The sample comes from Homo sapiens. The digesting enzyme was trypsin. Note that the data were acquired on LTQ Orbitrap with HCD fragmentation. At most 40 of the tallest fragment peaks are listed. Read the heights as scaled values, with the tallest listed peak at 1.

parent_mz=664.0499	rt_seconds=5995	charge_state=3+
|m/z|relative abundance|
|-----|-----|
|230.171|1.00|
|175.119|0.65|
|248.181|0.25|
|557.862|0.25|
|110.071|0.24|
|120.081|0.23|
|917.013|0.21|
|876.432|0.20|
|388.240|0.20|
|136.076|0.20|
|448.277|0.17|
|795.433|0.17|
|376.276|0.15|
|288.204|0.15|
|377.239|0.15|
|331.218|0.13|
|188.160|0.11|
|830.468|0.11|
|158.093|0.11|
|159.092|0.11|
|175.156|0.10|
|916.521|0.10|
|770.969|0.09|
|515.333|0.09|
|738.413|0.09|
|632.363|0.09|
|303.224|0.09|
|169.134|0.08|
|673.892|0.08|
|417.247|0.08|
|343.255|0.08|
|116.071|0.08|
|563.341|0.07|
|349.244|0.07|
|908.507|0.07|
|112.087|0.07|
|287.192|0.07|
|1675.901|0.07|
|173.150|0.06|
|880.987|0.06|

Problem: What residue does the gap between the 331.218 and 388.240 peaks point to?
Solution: With a residue mass of 57.021, glycine (G) matches the gap of 57.022.

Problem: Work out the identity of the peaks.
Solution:
- y1, 175.119
- y2, 288.204
- y4, 515.333
- y7(2+), 557.862
- y12(2+), 830.468
- b1, 331.218
- b2, 388.240
- b4, 632.363
- b6, 876.432
- b8(2+), 673.892
- b9(2+), 738.413
- b10(2+), 795.433
- y1-NH3, 158.093
- a1, 303.224
- immonium R-NH3, 112.087
- immonium F, 120.081
- intact tag, 230.171

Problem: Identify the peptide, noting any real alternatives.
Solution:
1. (tmt)-TGPFEDLK(tmt)ENLIR (99%)

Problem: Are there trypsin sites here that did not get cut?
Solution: 1 altogether: after K8.

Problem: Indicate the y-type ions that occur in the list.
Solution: y1, y2, y4, y7 and y12.

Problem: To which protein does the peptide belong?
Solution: Tyrosine-protein kinase SYK (SYK, P43405), residues 117 to 129.

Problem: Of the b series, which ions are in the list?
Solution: b1, b2, b4, b6, b8, b9 and b10.